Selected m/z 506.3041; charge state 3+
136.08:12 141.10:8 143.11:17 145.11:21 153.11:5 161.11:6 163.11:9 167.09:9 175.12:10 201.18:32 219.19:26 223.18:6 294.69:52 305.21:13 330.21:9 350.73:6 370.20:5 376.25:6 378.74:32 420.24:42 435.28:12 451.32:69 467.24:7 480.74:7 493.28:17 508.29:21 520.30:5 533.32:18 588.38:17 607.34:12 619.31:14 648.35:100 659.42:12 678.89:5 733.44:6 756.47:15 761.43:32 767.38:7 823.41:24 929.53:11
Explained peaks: y1 (451.32) | y2 (588.38) | y2²⁺ (294.69) | y3 (659.42) | y3²⁺ (330.21) | y4 (756.47) | y4²⁺ (378.74) | y5²⁺ (435.28) | b1 (420.24) | b2 (533.32) | b3 (648.35) | b4 (761.43) | b6 (929.53) | a4 (733.44) | intact tag (305.21)
Top candidate: (itraq8)-DLDLPAHK(itraq8) [0.99]
Explained intensity: 60%; Bond coverage: 7 of 7; Observed mass: 1515.890 Da; Stretches of unproven order: none

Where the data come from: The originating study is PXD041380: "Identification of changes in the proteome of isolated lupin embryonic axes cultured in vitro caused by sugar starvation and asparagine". Species in the dataset: Lupinus albus and Lupinus mutabilis. Conditions of this sample: material: embryonic axes; time: 96 h in vitro culture; medium: Heller medium. Proteolysis was carried out with trypsin. MS instrument: Q Exactive.